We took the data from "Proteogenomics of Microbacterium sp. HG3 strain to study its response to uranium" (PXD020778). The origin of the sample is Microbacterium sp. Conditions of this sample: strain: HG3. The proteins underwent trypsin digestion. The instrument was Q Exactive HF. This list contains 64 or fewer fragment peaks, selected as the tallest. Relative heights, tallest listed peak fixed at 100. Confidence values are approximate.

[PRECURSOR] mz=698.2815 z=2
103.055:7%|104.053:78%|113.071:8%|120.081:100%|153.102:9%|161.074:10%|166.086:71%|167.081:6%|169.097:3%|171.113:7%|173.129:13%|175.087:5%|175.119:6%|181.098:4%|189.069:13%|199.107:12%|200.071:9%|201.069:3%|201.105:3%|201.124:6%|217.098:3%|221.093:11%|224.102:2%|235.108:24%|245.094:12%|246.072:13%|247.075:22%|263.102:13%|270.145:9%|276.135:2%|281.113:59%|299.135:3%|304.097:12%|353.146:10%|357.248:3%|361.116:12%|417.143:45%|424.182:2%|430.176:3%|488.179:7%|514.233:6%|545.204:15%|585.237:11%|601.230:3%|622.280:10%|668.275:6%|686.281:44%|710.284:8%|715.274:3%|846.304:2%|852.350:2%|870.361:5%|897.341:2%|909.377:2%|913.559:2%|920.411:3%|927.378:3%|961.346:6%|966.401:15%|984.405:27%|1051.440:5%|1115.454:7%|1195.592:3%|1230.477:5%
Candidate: TPAPM[+15.9949]GDPSGGMDF
Probability: 99%
Monoisotopic mass: 1394.5483 Da; Precursor mass error: +0.1 ppm; Order not shown by the fragments: T1-P2, P4-M5, G6-D7, P8-S9
Peak annotations: {"imm(M)": 104.053, "imm(F)": 120.081, "internal GM-CO": 161.074, "y1": 166.086, "internal PA": 169.097, "a2": 171.113, "b2-H2O": 181.098, "internal GM": 189.069, "b2": 199.107, "internal PM[+15.9949]-CO": 217.098, "internal PM[+15.9949]": 245.094, "internal MD": 247.075, "y2-H2O": 263.102, "b3": 270.145, "y2": 281.113, "internal PSGG": 299.135, "internal GMD": 304.097, "internal GGMD": 361.116, "internal PM[+15.9949]GD": 417.143, "internal PSGGM": 430.176, "b5": 514.233, "internal PSGGMD": 545.204, "internal PAPM[+15.9949]GD": 585.237, "internal PM[+15.9949]GDPS": 601.230, "b7-CH4SO": 622.280, "b7-H2O": 668.275, "b7": 686.281, "y7": 710.284, "b9-H2O": 852.350, "b9": 870.361, "b10-H2O": 909.377, "b11-CH4SO": 920.411, "b10": 927.378, "b11-H2O": 966.401, "b11": 984.405, "b12": 1115.454, "b13": 1230.477}